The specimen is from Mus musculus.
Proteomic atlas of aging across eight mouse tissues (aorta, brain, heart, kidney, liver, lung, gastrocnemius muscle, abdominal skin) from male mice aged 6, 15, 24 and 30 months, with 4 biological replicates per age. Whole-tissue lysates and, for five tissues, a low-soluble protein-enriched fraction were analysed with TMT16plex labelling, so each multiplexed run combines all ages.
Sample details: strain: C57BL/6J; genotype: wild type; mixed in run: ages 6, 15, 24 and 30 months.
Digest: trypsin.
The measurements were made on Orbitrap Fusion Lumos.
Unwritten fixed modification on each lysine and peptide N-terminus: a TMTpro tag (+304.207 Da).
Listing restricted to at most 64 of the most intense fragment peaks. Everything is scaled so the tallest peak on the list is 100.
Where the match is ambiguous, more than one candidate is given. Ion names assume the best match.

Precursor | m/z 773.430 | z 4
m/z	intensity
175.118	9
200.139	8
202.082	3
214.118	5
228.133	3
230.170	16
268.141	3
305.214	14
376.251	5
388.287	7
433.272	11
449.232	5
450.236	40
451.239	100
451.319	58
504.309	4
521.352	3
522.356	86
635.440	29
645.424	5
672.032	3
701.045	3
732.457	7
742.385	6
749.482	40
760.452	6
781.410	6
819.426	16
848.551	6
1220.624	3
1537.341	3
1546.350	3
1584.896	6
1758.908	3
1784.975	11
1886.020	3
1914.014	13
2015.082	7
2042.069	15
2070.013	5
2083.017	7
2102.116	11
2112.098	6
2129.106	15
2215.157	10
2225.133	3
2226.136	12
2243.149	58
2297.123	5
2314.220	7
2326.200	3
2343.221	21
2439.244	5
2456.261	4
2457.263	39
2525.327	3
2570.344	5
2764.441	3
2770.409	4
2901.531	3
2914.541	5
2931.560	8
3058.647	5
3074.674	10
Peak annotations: 200.139: int NL-CO | 202.082: int SN | 214.118: int NV | 228.133: int NL | 305.214: tag ion | 376.251: b_1 | 451.319: y_1 | 522.356: y_2 | 635.440: y_3 | 732.457: y_4-NH3 | 749.482: y_4 | 781.410: b_15^3 | 819.426: b_16^3 | 848.551: y_5 | 1584.896: b_8 | 1784.975: b_10 | 1886.020: a_11 | 1914.014: b_11 | 2042.069: b_12 | 2112.098: b_13-NH3 | 2129.106: b_13 | 2215.157: a_14 | 2225.133: b_14-H2O | 2226.136: b_14-NH3 | 2243.149: b_14 | 2439.244: b_16-NH3 | 2456.261: b_16
Peptide: AYKRQAEEAEEQSNVNLAK
P(correct): 0.99
Elemental formula: C115[13C]21H223N31[15N]6O43
Matched intensity: 54%
Neutral mass: 3089.691 Da
Order not fixed by the main ion series: Y2-E8, A9-E10